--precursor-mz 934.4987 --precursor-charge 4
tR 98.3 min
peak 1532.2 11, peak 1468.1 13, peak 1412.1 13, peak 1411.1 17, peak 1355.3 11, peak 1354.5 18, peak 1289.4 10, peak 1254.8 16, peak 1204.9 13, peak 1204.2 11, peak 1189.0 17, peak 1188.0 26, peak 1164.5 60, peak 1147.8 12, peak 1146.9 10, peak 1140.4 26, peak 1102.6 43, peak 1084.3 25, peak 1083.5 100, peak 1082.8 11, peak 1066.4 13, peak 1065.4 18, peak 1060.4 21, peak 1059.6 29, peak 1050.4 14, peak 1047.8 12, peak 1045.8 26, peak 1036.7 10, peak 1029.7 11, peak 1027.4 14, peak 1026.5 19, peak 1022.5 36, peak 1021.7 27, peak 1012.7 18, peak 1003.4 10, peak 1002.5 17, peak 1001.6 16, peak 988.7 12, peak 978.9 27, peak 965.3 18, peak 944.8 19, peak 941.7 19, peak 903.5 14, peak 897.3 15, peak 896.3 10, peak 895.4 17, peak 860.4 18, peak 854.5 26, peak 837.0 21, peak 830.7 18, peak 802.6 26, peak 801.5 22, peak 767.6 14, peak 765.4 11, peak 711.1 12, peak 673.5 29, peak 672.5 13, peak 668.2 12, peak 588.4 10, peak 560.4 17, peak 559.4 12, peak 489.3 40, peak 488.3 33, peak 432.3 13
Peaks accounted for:
488.3  y5
559.4  y6
588.4  b12++
668.2  b20+++
672.5  y7
801.5  y8
837.0  b24+++
895.4  b18++
1001.6  b20++
1083.5  b31+++
1102.6  b32+++
1147.8  b22++
1204.2  b23++
1254.8  b24++
1411.1  b27++
1468.1  b28++
1532.2  b29++
First choice: KGN[+0.9840]YAERVGAGAPVYLAAVLEYLTAEILELAGNAAR, 0.80

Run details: The sample derives from Homo sapiens. Sample details: material: cancer cells. Digestion: trypsin. Recorded with CID fragmentation (instrument: LTQ Orbitrap Velos). The fragment scans are low resolution (about ±0.5 m/z).